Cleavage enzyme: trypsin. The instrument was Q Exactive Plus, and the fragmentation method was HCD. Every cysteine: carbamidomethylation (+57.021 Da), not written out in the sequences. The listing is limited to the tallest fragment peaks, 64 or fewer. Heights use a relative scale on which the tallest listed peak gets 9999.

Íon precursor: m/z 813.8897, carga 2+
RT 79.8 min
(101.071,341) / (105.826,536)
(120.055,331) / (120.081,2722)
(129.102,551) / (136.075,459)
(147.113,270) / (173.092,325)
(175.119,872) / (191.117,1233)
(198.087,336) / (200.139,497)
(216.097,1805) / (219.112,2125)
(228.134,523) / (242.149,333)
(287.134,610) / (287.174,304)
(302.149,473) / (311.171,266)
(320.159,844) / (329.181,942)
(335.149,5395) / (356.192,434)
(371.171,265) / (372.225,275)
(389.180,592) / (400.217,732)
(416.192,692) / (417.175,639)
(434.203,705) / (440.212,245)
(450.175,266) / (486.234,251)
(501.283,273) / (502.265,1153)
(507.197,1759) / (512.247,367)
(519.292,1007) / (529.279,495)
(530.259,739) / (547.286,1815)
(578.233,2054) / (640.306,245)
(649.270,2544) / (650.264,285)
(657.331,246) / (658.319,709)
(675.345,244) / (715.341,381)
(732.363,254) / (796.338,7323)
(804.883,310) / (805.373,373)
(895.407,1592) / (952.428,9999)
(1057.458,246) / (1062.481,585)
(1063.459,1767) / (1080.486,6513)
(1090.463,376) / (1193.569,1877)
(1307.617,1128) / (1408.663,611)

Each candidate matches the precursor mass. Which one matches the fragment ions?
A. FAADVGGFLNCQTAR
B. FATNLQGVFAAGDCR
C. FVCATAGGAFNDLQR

Choice B, FATNLQGVFAAGDCR.

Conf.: secure, 99%
Peak identities:
* 101.071 = Imm-Q
* 120.081 = Imm-F
* 173.092 = int(AT)
* 175.119 = y(1)
* 191.117 = a(2)
* 198.087 = int(TN-H2O)
* 200.139 = int(NL-CO)
* 216.097 = int(TN)
* 219.112 = b(2)
* 228.134 = int(NL)
* 242.149 = int(LQ)
* 287.134 = int(ATN)
* 302.149 = b(3)-H2O
* 311.171 = int(TNL-H2O)
* 320.159 = b(3)
* 329.181 = int(TNL)
* 335.149 = y(2)
* 356.192 = int(NLQ)
* 400.217 = int(ATNL)
* 416.192 = b(4)-H2O
* 417.175 = b(4)-NH3
* 434.203 = b(4)
* 450.175 = y(3)
* 507.197 = y(4)
* 519.292 = a(5)
* 529.279 = b(5)-H2O
* 530.259 = b(5)-NH3
* 547.286 = b(5)
* 578.233 = y(5)
* 649.270 = y(6)
* 657.331 = b(6)-H2O
* 658.319 = b(6)-NH3
* 675.345 = b(6)
* 715.341 = b(7)-NH3
* 732.363 = b(7)
* 796.338 = y(7)
* 804.883 = p-H2O 2+
* 805.373 = p-NH3 2+
* 895.407 = y(8)
* 952.428 = y(9)
* 1062.481 = y(10)-H2O
* 1063.459 = y(10)-NH3
* 1080.486 = y(10)
* 1193.569 = y(11)
* 1307.617 = y(12)
* 1408.663 = y(13)